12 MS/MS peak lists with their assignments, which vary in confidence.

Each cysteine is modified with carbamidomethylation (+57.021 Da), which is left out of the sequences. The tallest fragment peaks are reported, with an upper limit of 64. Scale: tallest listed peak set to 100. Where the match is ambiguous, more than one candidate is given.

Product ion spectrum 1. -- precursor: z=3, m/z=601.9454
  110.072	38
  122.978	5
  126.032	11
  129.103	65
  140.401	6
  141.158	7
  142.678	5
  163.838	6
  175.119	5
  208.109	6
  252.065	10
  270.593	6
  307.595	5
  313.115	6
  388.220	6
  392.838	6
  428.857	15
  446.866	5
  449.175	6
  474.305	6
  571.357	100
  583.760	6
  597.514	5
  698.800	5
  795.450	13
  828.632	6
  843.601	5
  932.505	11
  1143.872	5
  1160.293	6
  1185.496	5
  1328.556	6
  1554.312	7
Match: KDS(+79.97)QM(+15.99)SVHSHPVLSR 45%; KDSQM(+15.99)S(+79.97)VHSHPVLSR 45%
Positional isomers that this scan does not fully resolve.
Fragment annotation (best match): 571.357 is y5, 110.072 is imm. H, 795.450 is y7, 932.505 is y8, 474.305 is y4, 175.119 is y1

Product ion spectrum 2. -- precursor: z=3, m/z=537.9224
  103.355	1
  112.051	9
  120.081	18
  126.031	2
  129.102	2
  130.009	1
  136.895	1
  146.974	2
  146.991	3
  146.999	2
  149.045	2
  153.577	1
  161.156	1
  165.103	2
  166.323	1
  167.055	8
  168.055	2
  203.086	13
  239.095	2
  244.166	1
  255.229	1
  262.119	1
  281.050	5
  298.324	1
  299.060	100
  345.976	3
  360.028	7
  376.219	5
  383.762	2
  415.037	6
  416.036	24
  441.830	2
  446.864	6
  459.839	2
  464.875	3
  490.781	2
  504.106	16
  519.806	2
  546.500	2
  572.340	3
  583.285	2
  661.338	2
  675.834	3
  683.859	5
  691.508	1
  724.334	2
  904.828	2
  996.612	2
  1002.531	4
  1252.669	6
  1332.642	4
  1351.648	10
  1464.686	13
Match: FNGQSPNKS(+79.97)PVTQK 85%; FNGQS(+79.97)PNKSPVTQK 5%
Positional isomers that this scan does not fully resolve.
Fragment annotation (best match): 120.081 is imm. F, 1464.686 is y13, 1252.669 is y12-H3PO4, 376.219 is y3, 683.859 is y13-H3PO4++, 1332.642 is y12-H2O, 572.340 is y5, 129.102 is y1-H2O, 583.285 is y10++, 490.781 is y9-H3PO4++, 262.119 is b2

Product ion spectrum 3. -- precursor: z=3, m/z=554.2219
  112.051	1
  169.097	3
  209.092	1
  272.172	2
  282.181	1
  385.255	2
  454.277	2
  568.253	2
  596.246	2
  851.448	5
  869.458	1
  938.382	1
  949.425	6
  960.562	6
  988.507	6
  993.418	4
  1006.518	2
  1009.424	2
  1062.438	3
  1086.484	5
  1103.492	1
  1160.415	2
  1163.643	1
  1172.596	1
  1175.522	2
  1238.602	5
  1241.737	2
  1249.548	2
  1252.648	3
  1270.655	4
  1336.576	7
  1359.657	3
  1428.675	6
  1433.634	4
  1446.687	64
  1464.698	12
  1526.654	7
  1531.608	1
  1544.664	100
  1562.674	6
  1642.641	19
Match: EPS(+79.97)YHGSRDS(+79.97)LPR 75%; EPSYHGS(+79.97)RDS(+79.97)LPR 5%; EPS(+79.97)YHGS(+79.97)RDSLPR 5%
Positional isomers that this scan does not fully resolve.
Fragment annotation (best match): 1336.576 is y11-H3PO4, 949.425 is y8-H2O, 1086.484 is y9-H2O, 1433.634 is y12-H3PO4, 272.172 is y2, 596.246 is b5-H3PO4, 1006.518 is y9-H3PO4, 454.277 is y4-H3PO4, 1249.548 is y10-H2O, 385.255 is y3, 869.458 is y8-H3PO4, 1531.608 is y12, 209.092 is b2-H2O

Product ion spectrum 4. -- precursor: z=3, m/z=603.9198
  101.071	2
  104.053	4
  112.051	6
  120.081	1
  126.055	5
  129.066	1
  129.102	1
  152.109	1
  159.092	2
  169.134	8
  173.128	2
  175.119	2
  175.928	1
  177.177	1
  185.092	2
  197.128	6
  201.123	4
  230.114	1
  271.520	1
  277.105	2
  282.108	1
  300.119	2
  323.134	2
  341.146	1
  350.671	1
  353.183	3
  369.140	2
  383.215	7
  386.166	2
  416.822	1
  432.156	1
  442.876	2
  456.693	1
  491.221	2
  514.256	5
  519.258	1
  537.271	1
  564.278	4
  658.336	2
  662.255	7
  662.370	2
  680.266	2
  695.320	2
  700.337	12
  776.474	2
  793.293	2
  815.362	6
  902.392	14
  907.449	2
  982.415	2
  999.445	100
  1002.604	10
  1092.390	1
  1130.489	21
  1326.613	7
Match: QTSS(+79.97)PVMPSDWMHAR 90%; QTS(+79.97)SPVMPSDWMHAR 5%
Positional isomers that this scan does not fully resolve.
Fragment annotation (best match): 999.445 is y8, 1130.489 is y9, 902.392 is y7, 700.337 is y5, 169.134 is internal PV-CO, 662.255 is b6-H2O, 1326.613 is y11, 383.215 is y3, 815.362 is y6, 197.128 is internal PV, 514.256 is y4, 104.053 is imm. M, 680.266 is b6, 185.092 is internal PS, 175.119 is y1, 491.221 is y8-H2O++, 793.293 is b7-H2O, 386.166 is b4-H3PO4, 982.415 is y8-NH3, 159.092 is imm. W, 300.119 is b3-NH3, 101.071 is a1, 350.671 is y5++, 230.114 is b2

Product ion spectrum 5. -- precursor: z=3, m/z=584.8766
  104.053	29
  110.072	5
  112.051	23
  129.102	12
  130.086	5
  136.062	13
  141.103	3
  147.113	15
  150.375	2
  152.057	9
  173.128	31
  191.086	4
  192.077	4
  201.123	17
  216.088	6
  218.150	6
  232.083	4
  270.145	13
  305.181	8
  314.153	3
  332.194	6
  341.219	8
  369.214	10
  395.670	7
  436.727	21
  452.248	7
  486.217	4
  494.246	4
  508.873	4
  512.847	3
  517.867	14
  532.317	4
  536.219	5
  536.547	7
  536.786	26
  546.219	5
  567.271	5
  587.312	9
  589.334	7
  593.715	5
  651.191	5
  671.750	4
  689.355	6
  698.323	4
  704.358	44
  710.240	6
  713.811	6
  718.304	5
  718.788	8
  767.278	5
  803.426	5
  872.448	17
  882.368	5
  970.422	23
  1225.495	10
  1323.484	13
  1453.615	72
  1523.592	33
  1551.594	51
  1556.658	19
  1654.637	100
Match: MSLHS(+79.97)HDS(+79.97)MDFSAK 98%
Fragment annotation: 1523.592 is y13-H3PO4, 104.053 is imm. M, 201.123 is y2-NH3, 147.113 is y1, 1323.484 is y11-H3PO4, 129.102 is y1-H2O, 718.788 is y12-H3PO4++, 305.181 is y3, 452.248 is y4, 395.670 is b7-H3PO4++, 218.150 is y2, 567.271 is y5, 110.072 is imm. H, 651.191 is b10++, 130.086 is y1-NH3, 882.368 is y8-H3PO4, 593.715 is y10-H3PO4++, 698.323 is y6, 191.086 is a2, 314.153 is b3-H2O

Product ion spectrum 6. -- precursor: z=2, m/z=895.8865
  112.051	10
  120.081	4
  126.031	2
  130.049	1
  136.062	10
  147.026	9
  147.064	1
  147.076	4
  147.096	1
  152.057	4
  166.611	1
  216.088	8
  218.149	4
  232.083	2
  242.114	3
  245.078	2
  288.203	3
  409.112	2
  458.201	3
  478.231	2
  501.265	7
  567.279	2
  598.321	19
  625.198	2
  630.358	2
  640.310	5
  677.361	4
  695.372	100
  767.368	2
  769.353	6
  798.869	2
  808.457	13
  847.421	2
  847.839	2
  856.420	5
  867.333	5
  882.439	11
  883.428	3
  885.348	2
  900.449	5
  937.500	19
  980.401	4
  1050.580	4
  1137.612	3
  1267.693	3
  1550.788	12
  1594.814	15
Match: TS(+79.97)AS(+79.97)FSIELPPPGEAK 55%; T(+79.97)SAS(+79.97)FSIELPPPGEAK 30%; T(+79.97)S(+79.97)ASFSIELPPPGEAK 10%
Positional isomers that this scan does not fully resolve.
Fragment annotation (best match): 695.372 is y7, 937.500 is y9, 598.321 is y6, 808.457 is y8, 501.265 is y5, 1050.580 is y10, 218.149 is y2, 120.081 is imm. F, 677.361 is y7-H2O, 1137.612 is y11, 242.114 is b3-H3PO4, 478.231 is internal PPPGE, 409.112 is b4-H3PO4

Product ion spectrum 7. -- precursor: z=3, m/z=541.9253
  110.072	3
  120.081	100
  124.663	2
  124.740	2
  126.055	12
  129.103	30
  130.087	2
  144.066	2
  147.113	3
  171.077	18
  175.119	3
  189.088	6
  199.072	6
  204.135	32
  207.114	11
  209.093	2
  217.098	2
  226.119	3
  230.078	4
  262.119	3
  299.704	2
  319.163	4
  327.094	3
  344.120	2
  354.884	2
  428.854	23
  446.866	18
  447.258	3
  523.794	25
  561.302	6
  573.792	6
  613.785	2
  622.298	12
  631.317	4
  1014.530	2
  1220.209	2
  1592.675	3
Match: ESFNNDLDKNKDGK 90%
Fragment annotation: 120.081 is imm. F, 204.135 is y2, 129.103 is y1-H2O, 622.298 is y11-NH3++, 573.792 is y10++, 561.302 is y5, 189.088 is a2, 199.072 is b2-H2O, 319.163 is y3, 230.078 is internal ND, 147.113 is y1, 262.119 is internal FN, 447.258 is y4, 344.120 is internal NND, 1014.530 is y9-H2O, 130.087 is y1-NH3

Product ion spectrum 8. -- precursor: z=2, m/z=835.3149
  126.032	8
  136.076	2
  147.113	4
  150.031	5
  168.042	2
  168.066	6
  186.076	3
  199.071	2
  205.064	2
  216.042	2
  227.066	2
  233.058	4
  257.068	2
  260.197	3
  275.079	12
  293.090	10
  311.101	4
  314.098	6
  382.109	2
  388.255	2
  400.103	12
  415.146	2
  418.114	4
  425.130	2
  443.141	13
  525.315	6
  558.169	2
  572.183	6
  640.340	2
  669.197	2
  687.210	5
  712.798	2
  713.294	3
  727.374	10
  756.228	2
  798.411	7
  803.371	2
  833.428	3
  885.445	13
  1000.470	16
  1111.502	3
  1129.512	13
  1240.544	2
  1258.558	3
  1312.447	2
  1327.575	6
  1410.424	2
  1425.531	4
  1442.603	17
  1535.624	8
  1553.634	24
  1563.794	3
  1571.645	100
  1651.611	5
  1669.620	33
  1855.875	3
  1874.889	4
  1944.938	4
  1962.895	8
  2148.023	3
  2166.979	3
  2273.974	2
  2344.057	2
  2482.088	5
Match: (+42.01)-S(+79.97)DSEEDSASDHQLK 80%; (+42.01)-SDS(+79.97)EEDSASDHQLK 15%
Positional isomers that this scan does not fully resolve.
Fragment annotation (best match): 1669.620 is precursor, 1442.603 is y13-H2O, 1000.470 is y9, 1129.512 is y10, 885.445 is y8, 443.141 is b4-H3PO4, 727.374 is y6, 798.411 is y7, 314.098 is b3-H3PO4, 1327.575 is y12-H2O, 525.315 is y4, 572.183 is b5-H3PO4, 687.210 is b6-H3PO4, 1425.531 is b13-H3PO4, 147.113 is y1, 1111.502 is y10-H2O, 1258.558 is y11, 260.197 is y2, 388.255 is y3, 640.340 is y5, 1410.424 is b12, 227.066 is b2-H3PO4, 1240.544 is y11-H2O, 1312.447 is b12-H3PO4

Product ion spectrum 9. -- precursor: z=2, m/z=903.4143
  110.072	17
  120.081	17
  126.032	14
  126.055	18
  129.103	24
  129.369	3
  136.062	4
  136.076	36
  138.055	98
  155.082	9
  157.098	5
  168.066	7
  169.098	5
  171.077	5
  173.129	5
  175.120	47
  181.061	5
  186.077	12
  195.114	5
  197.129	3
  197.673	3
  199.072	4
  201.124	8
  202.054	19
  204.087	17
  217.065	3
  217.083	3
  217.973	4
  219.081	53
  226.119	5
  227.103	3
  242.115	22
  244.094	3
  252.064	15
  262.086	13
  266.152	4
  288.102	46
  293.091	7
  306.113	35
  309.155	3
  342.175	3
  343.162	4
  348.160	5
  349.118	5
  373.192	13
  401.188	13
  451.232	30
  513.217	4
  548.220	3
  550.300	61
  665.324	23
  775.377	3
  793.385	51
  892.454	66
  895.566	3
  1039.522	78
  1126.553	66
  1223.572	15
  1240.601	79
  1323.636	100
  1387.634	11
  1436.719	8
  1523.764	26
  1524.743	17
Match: AM(+15.99)SIM(+15.99)NSFVQDVFER 99%
Fragment annotation: 1323.636 is y11-CH4SO, 1240.601 is y10, 1039.522 is y8, 892.454 is y7, 1126.553 is y9, 550.300 is y4, 219.081 is b2, 793.385 is y6, 175.120 is y1, 288.102 is b3-H2O, 306.113 is b3, 451.232 is y3, 665.324 is y5, 242.115 is b3-CH4SO, 120.081 is imm. F, 1223.572 is y10-NH3, 262.086 is internal M(+15.99)N, 401.188 is b4-H2O, 1387.634 is y11, 155.082 is b2-CH4SO, 201.124 is internal SI, 1436.719 is y12-CH4SO, 349.118 is internal M(+15.99)NS, 348.160 is internal M(+15.99)SI, 173.129 is internal SI-CO, 343.162 is internal VQD, 548.220 is b5-H2O, 775.377 is y6-H2O, 244.094 is internal QD

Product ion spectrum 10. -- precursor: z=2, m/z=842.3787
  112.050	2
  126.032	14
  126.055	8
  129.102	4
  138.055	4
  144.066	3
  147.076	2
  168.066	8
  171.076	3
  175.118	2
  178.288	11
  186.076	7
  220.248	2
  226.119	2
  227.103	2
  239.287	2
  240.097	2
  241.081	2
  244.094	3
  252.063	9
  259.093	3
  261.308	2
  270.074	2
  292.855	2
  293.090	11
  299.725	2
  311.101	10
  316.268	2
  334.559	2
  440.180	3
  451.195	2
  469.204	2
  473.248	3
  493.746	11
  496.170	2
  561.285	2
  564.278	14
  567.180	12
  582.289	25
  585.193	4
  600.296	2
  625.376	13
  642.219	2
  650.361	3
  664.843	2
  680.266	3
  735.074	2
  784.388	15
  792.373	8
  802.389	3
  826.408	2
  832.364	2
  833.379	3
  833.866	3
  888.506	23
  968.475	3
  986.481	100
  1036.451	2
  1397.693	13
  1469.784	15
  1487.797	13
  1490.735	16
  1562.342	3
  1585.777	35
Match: TSS(+79.97)QTIPPS(+79.97)PGPAKR 45%; T(+79.97)SSQTIPPS(+79.97)PGPAKR 30%; TS(+79.97)SQTIPPS(+79.97)PGPAKR 20%
Positional isomers that this scan does not fully resolve.
Fragment annotation (best match): 986.481 is y9, 888.506 is y9-H3PO4, 1397.693 is y13-H3PO4, 625.376 is y6, 567.180 is b5-H2O, 493.746 is y9++, 792.373 is y7, 585.193 is b5, 833.379 is precursor-H2O++, 968.475 is y9-H2O, 171.076 is b2-H2O, 833.866 is precursor-NH3++, 680.266 is b6-H2O, 600.296 is b6-H3PO4, 664.843 is y12++, 175.118 is y1, 226.119 is internal GPA

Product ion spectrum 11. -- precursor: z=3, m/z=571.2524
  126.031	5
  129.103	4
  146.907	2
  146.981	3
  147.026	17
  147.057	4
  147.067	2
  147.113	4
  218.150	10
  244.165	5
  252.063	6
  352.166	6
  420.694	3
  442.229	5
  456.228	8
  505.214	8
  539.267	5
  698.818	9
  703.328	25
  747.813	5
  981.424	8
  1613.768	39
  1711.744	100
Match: GRS(+79.97)KEYAHPSDGEAK 85%; GRSKEY(+79.97)AHPSDGEAK 5%
Positional isomers that this scan does not fully resolve.
Fragment annotation (best match): 1711.744 is precursor, 703.328 is y7, 218.150 is y2, 698.818 is b13-H3PO4++, 456.228 is b8-H3PO4++, 505.214 is b8++, 352.166 is y7++, 747.813 is b13++, 147.113 is y1, 129.103 is y1-H2O, 420.694 is y8++

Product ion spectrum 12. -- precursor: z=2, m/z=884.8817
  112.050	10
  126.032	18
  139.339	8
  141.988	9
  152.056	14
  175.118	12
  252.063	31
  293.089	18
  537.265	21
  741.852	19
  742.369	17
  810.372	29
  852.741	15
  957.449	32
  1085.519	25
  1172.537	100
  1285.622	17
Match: STS(+79.97)QLSQFSWSSTSR 55%; S(+79.97)TSQLSQFSWSSTSR 25%; ST(+79.97)SQLSQFSWSSTSR 15%
Positional isomers that this scan does not fully resolve.
Fragment annotation (best match): 1172.537 is y10, 957.449 is y8, 810.372 is y7, 1085.519 is y9, 537.265 is y5, 741.852 is y13-H3PO4++, 1285.622 is y11, 175.118 is y1

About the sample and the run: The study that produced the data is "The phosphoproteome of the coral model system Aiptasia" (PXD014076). The sample material stems from Exaiptasia diaphana. The proteins were cleaved with trypsin. Processing: isotope clusters collapsed and converted to charge 1; other peaks left as measured.